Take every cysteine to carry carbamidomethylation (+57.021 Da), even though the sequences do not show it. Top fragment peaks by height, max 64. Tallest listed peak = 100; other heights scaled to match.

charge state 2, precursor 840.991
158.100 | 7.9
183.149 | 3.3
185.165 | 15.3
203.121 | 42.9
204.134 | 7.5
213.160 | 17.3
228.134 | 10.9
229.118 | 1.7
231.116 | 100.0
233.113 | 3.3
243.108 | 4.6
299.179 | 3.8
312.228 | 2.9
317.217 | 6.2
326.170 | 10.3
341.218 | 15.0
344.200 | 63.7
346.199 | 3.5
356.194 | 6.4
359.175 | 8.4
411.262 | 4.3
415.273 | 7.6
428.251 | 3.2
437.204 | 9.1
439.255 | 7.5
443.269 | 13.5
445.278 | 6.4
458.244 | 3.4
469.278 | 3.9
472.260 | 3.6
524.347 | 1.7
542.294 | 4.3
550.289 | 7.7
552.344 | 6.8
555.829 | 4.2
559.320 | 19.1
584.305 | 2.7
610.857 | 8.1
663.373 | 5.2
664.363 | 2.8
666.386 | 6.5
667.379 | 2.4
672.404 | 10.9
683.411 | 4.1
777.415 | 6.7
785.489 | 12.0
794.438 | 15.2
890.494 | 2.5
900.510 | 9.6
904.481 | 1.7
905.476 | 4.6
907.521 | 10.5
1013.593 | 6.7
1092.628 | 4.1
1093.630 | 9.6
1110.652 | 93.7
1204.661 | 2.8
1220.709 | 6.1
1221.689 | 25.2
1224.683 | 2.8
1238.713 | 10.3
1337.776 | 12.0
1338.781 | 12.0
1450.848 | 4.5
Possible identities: {"MVIVQPLDLLNQIGK": "confident, 99%"}
Modified residues: none
Monoisotopic mass: 1679.9644 Da
Intensity explained: 82%
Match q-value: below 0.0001
Protein: Small ribosomal subunit protein uS9 (rpsI, Q6MQH4)
Residues the ladder does not order: M1-V2, G14-K15
Peak assignments: 185.17 is int VI-CO, 203.12 is a(2), 204.13 is y(2), 213.16 is int VI, 228.13 is int VQ, 229.12 is int LD, 231.12 is b(2), 243.11 is int NQ, 312.23 is int VIV, 317.22 is y(3), 326.17 is int PLD, 341.22 is int IVQ, 344.20 is b(3), 356.19 is int LNQ, 415.27 is a(4), 428.25 is y(4)-NH3, 439.26 is int PLDL, 443.27 is b(4), 445.28 is y(4), 469.28 is int LLNQ, 542.29 is y(5)-NH3, 555.83 is y(10)²⁺, 559.32 is y(5), 610.86 is y(11)-H2O²⁺, 666.39 is int PLDLLN, 672.40 is y(6), 785.49 is y(7), 900.51 is y(8), 1013.59 is y(9), 1093.63 is y(10)-NH3, 1110.65 is y(10), 1220.71 is y(11)-H2O, 1221.69 is y(11)-NH3, 1238.71 is y(11), 1337.78 is y(12), 1338.78 is y(12) M+1, 1450.85 is y(13)

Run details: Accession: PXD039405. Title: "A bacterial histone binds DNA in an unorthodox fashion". Recorded for this sample: organism: Bdellovibrio bacteriovorus; material: cells; extract: whole cell extract; method: Q Exactive, HCD, 120 min gradient. Proteolysis: trypsin. Fragmentation mode: HCD.